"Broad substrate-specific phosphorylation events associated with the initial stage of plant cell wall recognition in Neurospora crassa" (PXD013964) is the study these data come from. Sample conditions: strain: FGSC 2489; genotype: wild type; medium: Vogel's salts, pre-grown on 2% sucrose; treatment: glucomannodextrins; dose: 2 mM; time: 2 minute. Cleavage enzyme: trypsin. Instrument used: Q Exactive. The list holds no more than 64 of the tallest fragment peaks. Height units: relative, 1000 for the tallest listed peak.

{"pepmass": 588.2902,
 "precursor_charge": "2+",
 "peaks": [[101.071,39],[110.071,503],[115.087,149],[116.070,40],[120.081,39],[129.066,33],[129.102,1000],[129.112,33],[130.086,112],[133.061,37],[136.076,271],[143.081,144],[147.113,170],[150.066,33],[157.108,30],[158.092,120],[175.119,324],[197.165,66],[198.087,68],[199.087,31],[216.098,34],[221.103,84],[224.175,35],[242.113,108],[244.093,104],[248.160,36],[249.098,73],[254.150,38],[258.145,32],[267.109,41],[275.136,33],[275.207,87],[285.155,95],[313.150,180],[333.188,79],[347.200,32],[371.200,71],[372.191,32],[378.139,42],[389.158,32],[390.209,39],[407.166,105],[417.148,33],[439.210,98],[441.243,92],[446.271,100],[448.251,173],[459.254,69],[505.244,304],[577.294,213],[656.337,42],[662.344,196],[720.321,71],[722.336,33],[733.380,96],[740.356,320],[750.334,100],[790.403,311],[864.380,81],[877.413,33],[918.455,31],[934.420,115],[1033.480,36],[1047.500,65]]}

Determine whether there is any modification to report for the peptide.
No, none to report.

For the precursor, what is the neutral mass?
(m/z − 1.00728) × 2 = 1174.566 Da.

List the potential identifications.
AADQGASEISAR (prob. 90%)

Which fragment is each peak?
immonium Q	101.071
a2	115.087
immonium R	129.112
b2	143.081
y1-18	157.108
y1-17	158.092
y1	175.119
internal-GAS-18	198.087
internal-GAS	216.098
y3	333.188
y4	446.271
y6	662.344
y7	733.380
y8	790.403
y9	918.455
y10	1033.480

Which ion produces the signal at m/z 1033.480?
The identity of the m/z 1033.480 peak is y10: the last 10 residues (DQGASEISAR), charge 1+.

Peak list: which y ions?
y1, y3, y4, y6, y7, y8, y9 and y10.

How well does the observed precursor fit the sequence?
The calculated value is m/z 588.2862, and the resulting error is +6.8 ppm.